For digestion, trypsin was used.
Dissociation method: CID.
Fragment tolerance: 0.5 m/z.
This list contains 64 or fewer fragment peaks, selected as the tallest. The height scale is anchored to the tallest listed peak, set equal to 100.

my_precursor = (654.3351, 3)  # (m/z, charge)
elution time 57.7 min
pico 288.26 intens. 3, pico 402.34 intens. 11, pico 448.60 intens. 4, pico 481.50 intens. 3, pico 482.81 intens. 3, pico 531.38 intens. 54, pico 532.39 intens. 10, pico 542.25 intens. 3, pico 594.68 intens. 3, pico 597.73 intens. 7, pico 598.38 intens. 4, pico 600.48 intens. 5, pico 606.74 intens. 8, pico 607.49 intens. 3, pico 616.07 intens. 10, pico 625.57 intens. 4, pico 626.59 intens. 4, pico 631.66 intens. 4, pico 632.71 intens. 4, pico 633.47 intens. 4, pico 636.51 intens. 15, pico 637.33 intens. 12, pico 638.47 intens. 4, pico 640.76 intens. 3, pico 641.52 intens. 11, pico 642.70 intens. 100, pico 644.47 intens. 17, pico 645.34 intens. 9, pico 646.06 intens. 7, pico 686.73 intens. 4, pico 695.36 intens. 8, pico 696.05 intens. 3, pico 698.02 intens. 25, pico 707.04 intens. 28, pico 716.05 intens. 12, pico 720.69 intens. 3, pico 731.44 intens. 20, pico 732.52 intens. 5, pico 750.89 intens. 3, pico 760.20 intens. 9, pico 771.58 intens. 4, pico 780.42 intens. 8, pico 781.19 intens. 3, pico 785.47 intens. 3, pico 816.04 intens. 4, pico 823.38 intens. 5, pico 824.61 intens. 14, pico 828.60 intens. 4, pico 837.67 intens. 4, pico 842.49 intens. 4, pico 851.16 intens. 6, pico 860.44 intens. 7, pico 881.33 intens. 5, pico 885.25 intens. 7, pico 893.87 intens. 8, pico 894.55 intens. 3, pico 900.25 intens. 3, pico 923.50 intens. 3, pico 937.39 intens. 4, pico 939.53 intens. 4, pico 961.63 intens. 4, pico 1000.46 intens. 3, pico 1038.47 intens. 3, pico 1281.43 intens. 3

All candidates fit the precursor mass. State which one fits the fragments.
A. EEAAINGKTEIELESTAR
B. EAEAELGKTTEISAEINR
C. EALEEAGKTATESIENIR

It's C: EALEEAGKTATESIENIR.

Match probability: 0.99
Annotated peaks: 288.26 y2, 402.34 y3, 531.38 y4, 644.47 y5, 731.44 y6, 860.44 y7, 961.63 y8, 631.66 y11^2+, 695.36 y13^2+, 760.20 y14^2+, 824.61 y15^2+, 616.07 b12^2+, 716.05 b14^2+, 780.42 b15^2+, 837.67 b16^2+, 893.87 b17^2+, 842.49 y7-H2O, 707.04 b14-H2O^2+, 532.39 y4 13C, 645.34 y5 13C, 732.52 y6 13C